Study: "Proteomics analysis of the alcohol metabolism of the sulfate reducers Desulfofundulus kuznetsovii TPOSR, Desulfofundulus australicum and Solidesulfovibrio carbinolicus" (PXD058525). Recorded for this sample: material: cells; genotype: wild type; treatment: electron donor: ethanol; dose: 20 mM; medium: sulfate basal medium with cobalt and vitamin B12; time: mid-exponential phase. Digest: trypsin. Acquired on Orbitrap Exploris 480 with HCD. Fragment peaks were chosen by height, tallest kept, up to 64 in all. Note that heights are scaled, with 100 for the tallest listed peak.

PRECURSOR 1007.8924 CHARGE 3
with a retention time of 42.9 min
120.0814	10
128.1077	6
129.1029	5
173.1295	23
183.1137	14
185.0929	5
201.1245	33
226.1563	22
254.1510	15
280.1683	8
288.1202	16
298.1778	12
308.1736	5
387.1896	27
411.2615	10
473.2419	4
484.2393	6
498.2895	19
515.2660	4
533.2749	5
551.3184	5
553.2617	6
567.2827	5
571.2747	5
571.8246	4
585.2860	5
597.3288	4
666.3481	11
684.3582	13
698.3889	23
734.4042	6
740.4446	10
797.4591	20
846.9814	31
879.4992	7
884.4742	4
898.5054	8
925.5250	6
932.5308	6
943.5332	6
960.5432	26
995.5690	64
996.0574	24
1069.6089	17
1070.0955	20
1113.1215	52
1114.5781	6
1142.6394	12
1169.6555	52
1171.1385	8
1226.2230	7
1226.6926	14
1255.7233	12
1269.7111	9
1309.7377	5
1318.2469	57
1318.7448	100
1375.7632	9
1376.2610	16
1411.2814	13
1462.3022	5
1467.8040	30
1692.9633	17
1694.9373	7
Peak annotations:
740.4446: y8
797.4591: y9 +G
898.5054: y10 +T
995.5690: y11 +P
498.2895: y11^2
1142.6394: y12 +F
571.8246: y12^2
1255.7233: y13 +L
1467.8040: y15 +PD
734.4042: y15^2
1692.9633: y17 +PK
846.9814: y17^2
960.5432: y20^2 +GGL
996.0574: y21^2 +A
1069.6089: y22^2 +F
1113.1215: y23^2 +S
1169.6555: y24^2 +I
1269.7111: y26^2 +SI
1318.2469: y27^2 +P
1375.7632: y28^2 +D
1411.2814: y29^2 +A
201.1245: b2 +VT
387.1896: b4 +AD
484.2393: b5 +P
571.2747: b6 +S
684.3582: b7 +I
884.4742: b9 +IS
1309.7377: y27-17^2
183.1137: b2-18
254.1510: b3-18
553.2617: b6-18
666.3481: b7-18
173.1295: a2
185.0929: internal PS
226.1563: internal PK
280.1683: internal PSI-18
288.1202: internal TAD
298.1778: internal PSI
411.2615: internal PSII
473.2419: internal PDLF
551.3184: internal PKPDL
698.3889: internal PKPDLF
120.0814: imm F
1318.7448: y27^2+i
1376.2610: y28^2+i
Top candidate: VTADPSIISFAGGLPKPDLFPTGPIAAAAAR
Certainty: very high
Competing matches: -
Share of listed intensity explained: 87%
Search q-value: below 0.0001
Source protein: Aspartate aminotransferase (C3Y92_03610, A0A4P6HHA9)
Protein positions: 22-52
Order not fixed by the main ion series: V1-T2, G12-L14, P15-K16, P17-D18, P24-R31